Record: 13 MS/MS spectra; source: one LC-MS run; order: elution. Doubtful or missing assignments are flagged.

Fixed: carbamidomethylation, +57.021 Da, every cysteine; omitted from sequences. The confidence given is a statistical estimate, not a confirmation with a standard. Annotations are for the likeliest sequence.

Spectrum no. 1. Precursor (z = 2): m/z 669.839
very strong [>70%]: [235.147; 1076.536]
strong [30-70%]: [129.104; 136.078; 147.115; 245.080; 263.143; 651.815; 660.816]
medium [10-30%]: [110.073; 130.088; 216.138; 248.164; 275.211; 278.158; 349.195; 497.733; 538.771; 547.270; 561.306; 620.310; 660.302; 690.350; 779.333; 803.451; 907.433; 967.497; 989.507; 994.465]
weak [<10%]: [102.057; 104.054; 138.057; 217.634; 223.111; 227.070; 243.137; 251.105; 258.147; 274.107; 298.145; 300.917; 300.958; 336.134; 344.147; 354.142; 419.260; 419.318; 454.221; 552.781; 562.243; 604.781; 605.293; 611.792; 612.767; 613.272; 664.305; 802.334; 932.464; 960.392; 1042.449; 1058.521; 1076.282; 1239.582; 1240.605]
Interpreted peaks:
y1: 147.12
y2: 275.21
y5: 561.31
y6: 690.35
y9: 989.51
y10: 1076.54
y10^2: 538.77
y11^2: 620.31
b2: 263.14
y1-H2O: 129.10
y1-NH3: 130.09
y10-H2O: 1058.52
y11-NH3^2: 611.79
a2: 235.15
internal YS-CO: 223.11
internal EL: 243.14
internal YS: 251.11
internal SGE: 274.11
immonium E: 102.06
immonium Y: 136.08
Candidates, best first: {"VYSGELENGDKK": "firm, 99%"}
Molecular formula: C57H91N15O22
Share of listed intensity explained: 53%
Bonds covered: 7 of 11
Measured neutral mass: 1337.663 Da

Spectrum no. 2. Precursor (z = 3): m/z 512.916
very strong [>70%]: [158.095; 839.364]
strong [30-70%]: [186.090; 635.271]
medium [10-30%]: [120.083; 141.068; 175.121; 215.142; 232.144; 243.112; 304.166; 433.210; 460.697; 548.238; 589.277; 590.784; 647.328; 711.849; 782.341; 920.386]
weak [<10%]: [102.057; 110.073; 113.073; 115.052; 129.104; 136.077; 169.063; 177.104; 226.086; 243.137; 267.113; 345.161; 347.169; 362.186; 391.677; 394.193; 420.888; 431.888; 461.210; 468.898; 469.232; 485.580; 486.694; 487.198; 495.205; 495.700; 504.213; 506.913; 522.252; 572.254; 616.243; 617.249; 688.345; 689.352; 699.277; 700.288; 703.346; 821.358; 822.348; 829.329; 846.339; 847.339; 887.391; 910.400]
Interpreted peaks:
y1-H2O: 129.10
a1: 102.06
prec-H2O^3: 506.91
immonium H: 110.07
Candidates, best first: {"EM[Oxidation]HESVAEHLNPK": "tentative, 60%"}
Measured neutral mass: 1535.726 Da

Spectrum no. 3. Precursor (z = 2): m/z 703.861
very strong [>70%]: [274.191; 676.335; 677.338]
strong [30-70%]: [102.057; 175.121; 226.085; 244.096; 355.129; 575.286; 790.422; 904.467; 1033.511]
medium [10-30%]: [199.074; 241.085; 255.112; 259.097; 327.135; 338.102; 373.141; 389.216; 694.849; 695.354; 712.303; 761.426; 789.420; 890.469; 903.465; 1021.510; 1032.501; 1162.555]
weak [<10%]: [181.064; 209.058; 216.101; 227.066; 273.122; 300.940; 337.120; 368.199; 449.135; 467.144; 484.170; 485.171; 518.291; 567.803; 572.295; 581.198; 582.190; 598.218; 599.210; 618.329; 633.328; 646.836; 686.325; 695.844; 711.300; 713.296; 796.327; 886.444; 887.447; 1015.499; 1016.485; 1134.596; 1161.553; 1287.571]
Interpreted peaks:
y1: 175.12
y5: 633.33
y6: 761.43
y7: 890.47
y8: 1021.51
y9: 1134.60
y9^2: 567.80
y10^2: 618.33
y11^2: 646.84
b3: 273.12
b3-H2O: 255.11
b4-H2O: 368.20
prec-H2O^2: 694.85
immonium E: 102.06
Candidates, best first: {"NGTLMEKDETIR": "good, 90%"}
Molecular formula: C57H99N17O22S
Share of listed intensity explained: 16%
Bonds covered: 8 of 11
Measured neutral mass: 1405.707 Da
Looks chimeric with: ENEENLTGEDVR, charge 2, m/z 702.83; its peaks: b2 244.10, y2 274.19, b3 373.14, y3 389.22, y5 575.29, y6 676.34, y7 789.42, y8 903.47, y9 1032.50, y10 1161.55

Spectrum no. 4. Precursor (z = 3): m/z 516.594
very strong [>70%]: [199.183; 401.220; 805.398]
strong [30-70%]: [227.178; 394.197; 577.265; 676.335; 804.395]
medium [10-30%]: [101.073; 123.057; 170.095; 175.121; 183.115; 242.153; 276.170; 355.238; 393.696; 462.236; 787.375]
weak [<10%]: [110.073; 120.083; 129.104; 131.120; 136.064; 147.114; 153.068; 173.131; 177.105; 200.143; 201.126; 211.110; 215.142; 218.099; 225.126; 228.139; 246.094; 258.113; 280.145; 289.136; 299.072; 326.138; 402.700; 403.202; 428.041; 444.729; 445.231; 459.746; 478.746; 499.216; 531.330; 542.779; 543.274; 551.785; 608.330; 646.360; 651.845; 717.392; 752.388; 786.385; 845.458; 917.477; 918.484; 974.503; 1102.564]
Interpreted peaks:
y1: 147.11
y4: 531.33
y5: 646.36
y6: 717.39
y7: 845.46
y8: 974.50
y9: 1102.56
y9^2: 551.79
y10^2: 608.33
y11^2: 651.85
b2: 246.09
y1-H2O: 129.10
y8-H2O^2: 478.75
y9-H2O^2: 542.78
y9-NH3^2: 543.27
a2: 218.10
immonium Q: 101.07
Candidates, best first: {"NMSIQEQADEVRK": "good, 90%"}
Molecular formula: C62H106N20O24S
Share of listed intensity explained: 12%
Bonds covered: 9 of 12
Measured neutral mass: 1546.760 Da
Looks chimeric with: IIQVDGETR, charge 2, m/z 515.79; its peaks: y1 175.12, b2 227.18, y2 276.17, b3 355.24, y4 462.24, y5 577.27, y6 676.34, y7 804.40, y8 917.48

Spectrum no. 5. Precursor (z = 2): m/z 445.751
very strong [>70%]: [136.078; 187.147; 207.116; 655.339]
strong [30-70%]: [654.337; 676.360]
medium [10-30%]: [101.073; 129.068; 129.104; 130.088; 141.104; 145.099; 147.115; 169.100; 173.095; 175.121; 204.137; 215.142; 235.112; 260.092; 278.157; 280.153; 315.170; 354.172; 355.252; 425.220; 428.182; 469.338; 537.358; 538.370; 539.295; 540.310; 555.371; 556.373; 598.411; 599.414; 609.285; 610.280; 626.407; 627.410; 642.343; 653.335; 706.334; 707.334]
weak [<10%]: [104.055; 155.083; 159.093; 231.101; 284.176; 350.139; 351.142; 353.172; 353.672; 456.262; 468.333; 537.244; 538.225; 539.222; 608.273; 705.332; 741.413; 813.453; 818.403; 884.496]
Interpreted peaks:
y1: 147.12
y2: 204.14
y6: 676.36
b2: 215.14
y1-NH3: 130.09
y3-H2O: 315.17
b5-H2O: 540.31
a2: 187.15
Candidates, best first: {"TLTELEGK": "good, 90%"}
Molecular formula: C38H67N9O15
Share of listed intensity explained: 18%
Bonds covered: 3 of 7
Measured neutral mass: 889.487 Da

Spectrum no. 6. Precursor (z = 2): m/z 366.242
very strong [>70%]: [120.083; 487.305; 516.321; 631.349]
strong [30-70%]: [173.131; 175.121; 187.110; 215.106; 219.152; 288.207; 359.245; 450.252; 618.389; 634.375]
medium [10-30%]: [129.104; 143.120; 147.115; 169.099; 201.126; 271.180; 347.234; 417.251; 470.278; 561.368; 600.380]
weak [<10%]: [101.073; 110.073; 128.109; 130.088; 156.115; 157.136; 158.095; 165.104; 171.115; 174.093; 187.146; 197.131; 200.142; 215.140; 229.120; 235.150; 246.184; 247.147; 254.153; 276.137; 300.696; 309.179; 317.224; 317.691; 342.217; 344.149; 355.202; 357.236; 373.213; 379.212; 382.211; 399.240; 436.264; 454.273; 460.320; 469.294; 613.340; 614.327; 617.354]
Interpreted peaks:
y1: 147.12
y2: 246.18
y3: 347.23
y4: 460.32
y5: 561.37
y6: 618.39
b2: 171.12
y1-H2O: 129.10
y1-NH3: 130.09
y6-H2O: 600.38
y6-H2O^2: 300.70
b3-H2O: 254.15
a2: 143.12
prec-H2O^2: 357.24
Candidates, best first: {"LGTITVK": "good, 90%"}
Molecular formula: C33H62N8O10
Share of listed intensity explained: 15%
Bonds covered: 6 of 6
Measured neutral mass: 730.469 Da

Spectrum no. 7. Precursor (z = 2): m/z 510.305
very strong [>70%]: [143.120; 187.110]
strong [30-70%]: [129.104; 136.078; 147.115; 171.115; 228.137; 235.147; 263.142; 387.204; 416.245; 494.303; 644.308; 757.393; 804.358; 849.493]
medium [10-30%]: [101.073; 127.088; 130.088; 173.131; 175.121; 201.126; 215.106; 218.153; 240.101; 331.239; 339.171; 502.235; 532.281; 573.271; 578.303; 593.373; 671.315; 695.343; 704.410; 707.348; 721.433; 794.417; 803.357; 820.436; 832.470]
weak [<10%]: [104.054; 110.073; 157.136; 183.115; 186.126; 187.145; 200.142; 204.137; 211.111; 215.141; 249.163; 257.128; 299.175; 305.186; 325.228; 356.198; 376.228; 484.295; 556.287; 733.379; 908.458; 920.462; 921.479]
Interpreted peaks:
y1: 147.12
y2: 218.15
y3: 331.24
y4: 494.30
y5: 593.37
y6: 721.43
y7: 849.49
b2: 171.12
b3: 299.18
y1-H2O: 129.10
y1-NH3: 130.09
y2-H2O: 200.14
y2-NH3: 201.13
y6-NH3: 704.41
y7-NH3: 832.47
a2: 143.12
internal VQQ: 356.20
internal VYL: 376.23
immonium Q: 101.07
immonium Y: 136.08
Candidates, best first: {"AVQQVYLAK": "firm, 99%"}
Molecular formula: C47H78N12O13
Share of listed intensity explained: 39%
Bonds covered: 7 of 8
Measured neutral mass: 1018.595 Da
Looks chimeric with: INVYGDNVK, charge 2, m/z 511.27; its peaks: b2 228.14, y5 532.28, y6 695.34, y7 794.42, y8 908.46

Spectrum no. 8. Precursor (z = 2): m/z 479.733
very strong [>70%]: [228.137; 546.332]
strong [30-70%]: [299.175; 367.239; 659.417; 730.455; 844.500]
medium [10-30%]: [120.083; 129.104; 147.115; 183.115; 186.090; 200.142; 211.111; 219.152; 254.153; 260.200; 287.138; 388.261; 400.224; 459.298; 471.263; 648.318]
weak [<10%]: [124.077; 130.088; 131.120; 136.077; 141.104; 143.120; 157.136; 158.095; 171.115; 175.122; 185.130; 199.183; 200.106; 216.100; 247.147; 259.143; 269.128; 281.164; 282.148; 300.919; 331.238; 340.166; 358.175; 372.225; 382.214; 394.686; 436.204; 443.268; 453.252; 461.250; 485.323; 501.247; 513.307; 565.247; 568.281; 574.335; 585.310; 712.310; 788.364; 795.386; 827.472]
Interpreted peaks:
y1: 175.12
y4: 436.20
y5: 565.25
y6: 712.31
b2: 247.15
y1-NH3: 158.10
y5-CH4SO: 501.25
y6-CH4SO: 648.32
y7-CH4SO: 795.39
a2: 219.15
immonium F: 120.08
Candidates, best first: {"VFFEGGM[Oxidation]R": "good, 90%"}
Molecular formula: C43H63N11O12S
Share of listed intensity explained: 11%
Bonds covered: 4 of 7
Measured neutral mass: 957.451 Da

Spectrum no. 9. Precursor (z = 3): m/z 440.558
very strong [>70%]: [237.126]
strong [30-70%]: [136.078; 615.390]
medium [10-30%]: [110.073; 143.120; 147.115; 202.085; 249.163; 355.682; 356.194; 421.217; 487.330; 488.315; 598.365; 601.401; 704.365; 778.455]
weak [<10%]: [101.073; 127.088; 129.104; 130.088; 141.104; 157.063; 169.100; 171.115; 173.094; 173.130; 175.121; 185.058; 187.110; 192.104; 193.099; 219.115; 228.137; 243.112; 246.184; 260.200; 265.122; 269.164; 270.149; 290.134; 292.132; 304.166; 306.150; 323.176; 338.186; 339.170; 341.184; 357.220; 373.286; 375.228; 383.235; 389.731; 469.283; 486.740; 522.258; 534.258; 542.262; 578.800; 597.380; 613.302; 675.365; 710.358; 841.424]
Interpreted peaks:
y1: 175.12
y2: 304.17
y4: 534.26
y6: 704.37
y7: 841.42
y7^2: 421.22
y8^2: 486.74
y9^2: 522.26
y10^2: 578.80
a2: 249.16
immonium H: 110.07
immonium Y: 136.08
Candidates, best first: {"YLAMHGLTEER": "firm, 99%"}
Molecular formula: C57H90N16O18S
Share of listed intensity explained: 22%
Bonds covered: 8 of 10
Measured neutral mass: 1318.652 Da
Looks chimeric with: TYQNLLK, charge 2, m/z 440.26; its peaks: y1 147.12, y2 260.20, b2 265.12, y3 373.29, y4 487.33, y5 615.39, y6 778.46

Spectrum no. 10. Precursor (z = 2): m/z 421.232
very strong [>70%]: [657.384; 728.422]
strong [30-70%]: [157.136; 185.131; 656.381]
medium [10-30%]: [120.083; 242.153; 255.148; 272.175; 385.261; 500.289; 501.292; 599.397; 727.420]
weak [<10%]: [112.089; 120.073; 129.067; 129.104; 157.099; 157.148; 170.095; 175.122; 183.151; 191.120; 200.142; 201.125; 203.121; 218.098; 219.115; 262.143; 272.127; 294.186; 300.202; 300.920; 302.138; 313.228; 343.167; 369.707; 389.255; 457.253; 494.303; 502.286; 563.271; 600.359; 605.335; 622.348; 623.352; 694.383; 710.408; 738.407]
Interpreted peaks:
y2: 294.19
y4: 494.30
y5: 623.35
y6: 694.38
b2: 219.12
y1-H2O: 129.10
y5-H2O: 605.34
a2: 191.12
immonium F: 120.08
Candidates, best first: {"FAETVFK": "good, 90%"}
Molecular formula: C41H60N8O11
Share of listed intensity explained: 8%
Bonds covered: 4 of 6
Measured neutral mass: 840.449 Da
Looks chimeric with: IAGVDIPR, charge 2, m/z 420.76; its peaks: y1 175.12, b2 185.13, b3 242.15, y2 272.18, y3 385.26, y4 500.29, y6 656.38, y7 727.42

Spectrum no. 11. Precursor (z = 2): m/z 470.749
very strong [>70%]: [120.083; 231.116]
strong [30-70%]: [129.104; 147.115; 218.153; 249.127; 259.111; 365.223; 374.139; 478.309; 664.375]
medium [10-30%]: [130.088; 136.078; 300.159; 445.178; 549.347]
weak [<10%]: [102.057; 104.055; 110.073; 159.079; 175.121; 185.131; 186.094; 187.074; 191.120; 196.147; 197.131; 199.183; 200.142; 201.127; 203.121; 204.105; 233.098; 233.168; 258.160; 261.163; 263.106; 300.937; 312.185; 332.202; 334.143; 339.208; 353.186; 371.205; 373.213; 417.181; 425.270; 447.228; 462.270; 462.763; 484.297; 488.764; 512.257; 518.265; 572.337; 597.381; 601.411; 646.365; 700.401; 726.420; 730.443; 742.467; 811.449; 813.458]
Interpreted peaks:
y1: 147.12
y2: 218.15
y3: 365.22
y4: 478.31
y5: 549.35
y6: 664.38
y7: 811.45
y1-H2O: 129.10
y1-NH3: 130.09
y2-H2O: 200.14
y2-NH3: 201.13
y6-H2O: 646.37
b2-H2O: 259.11
b3-H2O: 374.14
b4-H2O: 445.18
a1: 102.06
a2: 249.13
internal DA-CO: 159.08
internal AL: 185.13
internal DA: 187.07
internal LF-CO: 233.17
internal LF: 261.16
internal FD: 263.11
internal DAL: 300.16
internal ALF: 332.20
internal FDA: 334.14
internal FDAL: 447.23
immonium F: 120.08
Candidates, best first: {"EFDALFAK": "firm, 99%"}
Molecular formula: C45H65N9O13
Share of listed intensity explained: 69%
Bonds covered: 7 of 7
Measured neutral mass: 939.483 Da

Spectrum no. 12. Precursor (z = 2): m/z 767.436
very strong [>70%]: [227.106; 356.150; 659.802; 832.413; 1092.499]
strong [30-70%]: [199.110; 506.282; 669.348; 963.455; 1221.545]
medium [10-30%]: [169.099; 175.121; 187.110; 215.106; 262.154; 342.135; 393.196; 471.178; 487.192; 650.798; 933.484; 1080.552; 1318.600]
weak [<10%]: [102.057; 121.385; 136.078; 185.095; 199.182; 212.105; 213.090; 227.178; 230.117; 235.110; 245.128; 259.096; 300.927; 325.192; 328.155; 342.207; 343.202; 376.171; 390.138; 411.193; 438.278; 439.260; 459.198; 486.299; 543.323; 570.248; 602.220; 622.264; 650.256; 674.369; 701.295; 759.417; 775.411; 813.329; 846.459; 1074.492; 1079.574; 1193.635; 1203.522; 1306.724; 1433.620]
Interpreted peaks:
y4: 486.30
y9: 1079.57
b2: 227.18
b3: 342.21
a2: 199.18
immonium Y: 136.08
Candidates, best first: {"LLDITTIDYPIEK": "good, 90%"}
Molecular formula: C71H116N14O23
Share of listed intensity explained: 2%
Bonds covered: 4 of 12
Measured neutral mass: 1532.857 Da

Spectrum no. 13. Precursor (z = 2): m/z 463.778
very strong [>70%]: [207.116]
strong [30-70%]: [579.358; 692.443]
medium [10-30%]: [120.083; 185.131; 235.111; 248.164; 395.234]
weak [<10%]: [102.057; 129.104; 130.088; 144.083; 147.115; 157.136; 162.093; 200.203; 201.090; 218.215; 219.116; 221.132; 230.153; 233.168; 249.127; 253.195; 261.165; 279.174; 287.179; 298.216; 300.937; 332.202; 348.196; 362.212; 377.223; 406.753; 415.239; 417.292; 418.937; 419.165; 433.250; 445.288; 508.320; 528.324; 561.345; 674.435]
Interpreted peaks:
y1: 147.12
y2: 248.16
y3: 395.23
y4: 508.32
y5: 579.36
y6: 692.44
b2: 235.11
b3: 348.20
y1-H2O: 129.10
y1-NH3: 130.09
y2-H2O: 230.15
y3-H2O: 377.22
y5-H2O: 561.35
y6-H2O: 674.44
a2: 207.12
internal IA-CO: 157.14
internal IA: 185.13
internal FT-CO: 221.13
internal FI-CO: 233.17
internal FT: 249.13
internal FI: 261.17
internal IAL: 298.22
internal FIA: 332.20
internal LFT: 362.21
internal ALFT: 433.25
internal FIAL: 445.29
immonium F: 120.08
Candidates, best first: {"SFIALFTK": "firm, 99%"}
Molecular formula: C46H71N9O11
Share of listed intensity explained: 88%
Bonds covered: 6 of 7
Measured neutral mass: 925.541 Da

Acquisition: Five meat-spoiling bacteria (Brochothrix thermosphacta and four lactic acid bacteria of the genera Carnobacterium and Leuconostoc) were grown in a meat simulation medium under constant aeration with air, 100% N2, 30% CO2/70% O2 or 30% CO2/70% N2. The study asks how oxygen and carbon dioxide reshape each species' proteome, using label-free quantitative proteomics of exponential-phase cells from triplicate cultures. Sample details: material: bacterial cells; medium: meat simulation medium; time: exponential growth phase. The digesting enzyme was trypsin. Recorded with HCD fragmentation (instrument: Q Exactive HF-X).